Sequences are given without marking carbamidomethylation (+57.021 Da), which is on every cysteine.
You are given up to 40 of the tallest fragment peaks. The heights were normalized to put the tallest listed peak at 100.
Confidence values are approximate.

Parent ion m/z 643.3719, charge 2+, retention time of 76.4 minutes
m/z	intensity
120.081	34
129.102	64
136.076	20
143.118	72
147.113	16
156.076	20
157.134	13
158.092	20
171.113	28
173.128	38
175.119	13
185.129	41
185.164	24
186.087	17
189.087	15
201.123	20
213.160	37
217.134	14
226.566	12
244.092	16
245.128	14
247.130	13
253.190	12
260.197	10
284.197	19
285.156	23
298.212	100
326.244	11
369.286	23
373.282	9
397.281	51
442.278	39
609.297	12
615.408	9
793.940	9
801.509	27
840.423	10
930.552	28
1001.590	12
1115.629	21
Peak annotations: y1 = 147.113, y2 = 260.197, y3 = 373.282, y5 = 615.408, y7 = 801.509, y8 = 930.552, y9 = 1001.590, y10 = 1115.629, b2 = 171.113, b3 = 285.156, y1-H2O = 129.102, a2 = 143.118
Proposed peptide: AVNAESVELLLK - 0.99
Mass error: +0.3 ppm
Bond coverage: 8 of 11
Species: Fervidobacterium pennivorans
Observed mass: 1284.729 Da
Residues whose order the peaks leave open: A1-V2, S6-V7, E8-L9

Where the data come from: The sample comes from Fervidobacterium pennivorans DSM 9078. Sample details: strain: DSM 9078; genome: CP003260. The protein sample was treated with trypsin for digestion. Acquired on Orbitrap Exploris 480.